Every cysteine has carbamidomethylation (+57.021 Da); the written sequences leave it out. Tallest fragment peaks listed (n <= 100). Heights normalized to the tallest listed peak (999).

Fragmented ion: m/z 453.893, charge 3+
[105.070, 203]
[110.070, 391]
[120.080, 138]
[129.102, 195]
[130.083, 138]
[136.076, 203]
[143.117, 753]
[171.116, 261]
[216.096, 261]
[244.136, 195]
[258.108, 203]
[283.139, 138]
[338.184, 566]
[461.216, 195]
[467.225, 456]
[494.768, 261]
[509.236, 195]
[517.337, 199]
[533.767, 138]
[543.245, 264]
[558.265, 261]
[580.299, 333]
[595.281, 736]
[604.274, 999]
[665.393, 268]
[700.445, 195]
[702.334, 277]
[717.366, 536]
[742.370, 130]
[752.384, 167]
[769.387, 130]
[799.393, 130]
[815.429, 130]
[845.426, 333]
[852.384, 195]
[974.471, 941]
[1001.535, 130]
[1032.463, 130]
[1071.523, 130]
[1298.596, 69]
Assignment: GISQEQLHEYR [near certain]
Mods: none; Elemental formula: C58H90N18O20; Monoisotopic mass: 1358.6579 Da; Matched intensity: 60%; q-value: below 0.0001; Measured neutral mass: 1358.657 Da
Ions assigned: 110.070 -> immonium H | 136.076 -> immonium Y | 143.117 -> a2 | 171.116 -> b2 | 216.096 -> internal-SQ | 258.108 -> internal-QE | 338.184 -> y2 | 467.225 -> y3 | 543.245 -> y8-NH3++ | 595.281 -> y9++ | 604.274 -> y4 | 717.366 -> y5 | 845.426 -> y6 | 974.471 -> y7

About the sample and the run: The sample was taken from Cyprinus carpio. Sample details: material: skin mucus; treatment: non-exposed control; group: non-exposed control. The protease here was trypsin. Spectra were acquired on TripleTOF 5600.